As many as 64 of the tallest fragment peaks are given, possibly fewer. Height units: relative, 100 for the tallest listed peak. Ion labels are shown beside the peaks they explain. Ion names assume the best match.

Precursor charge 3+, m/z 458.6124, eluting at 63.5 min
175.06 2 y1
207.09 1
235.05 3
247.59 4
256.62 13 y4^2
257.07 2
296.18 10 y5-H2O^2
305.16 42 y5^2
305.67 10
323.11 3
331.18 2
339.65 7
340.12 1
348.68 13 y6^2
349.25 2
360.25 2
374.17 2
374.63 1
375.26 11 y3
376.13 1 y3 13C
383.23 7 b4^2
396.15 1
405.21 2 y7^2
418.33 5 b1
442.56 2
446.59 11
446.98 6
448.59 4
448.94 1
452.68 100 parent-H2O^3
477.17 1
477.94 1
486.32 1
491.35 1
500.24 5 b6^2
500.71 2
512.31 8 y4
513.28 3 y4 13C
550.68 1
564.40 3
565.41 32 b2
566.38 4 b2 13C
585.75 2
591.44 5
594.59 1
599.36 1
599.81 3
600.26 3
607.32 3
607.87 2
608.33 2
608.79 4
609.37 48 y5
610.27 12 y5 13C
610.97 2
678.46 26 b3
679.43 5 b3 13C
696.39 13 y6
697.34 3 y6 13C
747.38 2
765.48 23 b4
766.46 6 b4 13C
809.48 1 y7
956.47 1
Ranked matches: {"(+304.21)-LFLSPHTVR": "99%"}
Mods: a TMTpro tag on the N-terminus; Chemical formula: C58[13C]7H105N15[15N]2O15; Monoisotopic mass: 1372.8152 Da; Share of listed intensity explained: 78%; Precursor neutral mass: 1372.815 Da; Residues the ladder does not order: T7-V8

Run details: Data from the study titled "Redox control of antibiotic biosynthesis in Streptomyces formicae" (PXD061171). The sample is from Streptomyces formicae. Sample details: material: whole-cell biomass; medium: SFM agar; time: 5 days growth. The enzyme used for digestion was trypsin. Instrument: Orbitrap Eclipse (fragmentation by CID). Expect fragment mass errors of up to 0.5 m/z.